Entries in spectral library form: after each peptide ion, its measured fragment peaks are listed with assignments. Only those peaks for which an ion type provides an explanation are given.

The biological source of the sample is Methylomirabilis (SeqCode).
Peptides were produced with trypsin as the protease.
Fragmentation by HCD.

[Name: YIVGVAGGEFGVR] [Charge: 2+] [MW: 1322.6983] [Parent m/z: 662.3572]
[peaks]
120.080	109 (Imm-F)
129.102	59 (internal VG-CO)
136.075	595 (Imm-Y)
157.097	68 (internal VG)
175.118	151 (y_1)
228.134	40 (internal GVA)
249.160	1000 (a_2)
256.165	94 (internal VGV)
270.181	31 (internal IVG)
277.155	457 (b_2)
314.182	37 (y_3-NH3)
331.204	54 (y_3)
433.244	107 (b_4)
478.279	122 (y_4)
664.347	89 (y_6)
721.366	444 (y_7)
792.402	836 (y_8)
891.468	133 (y_9)
948.492	582 (y_10)
1047.561	611 (y_11)
$$$$
Est. probability: 0.99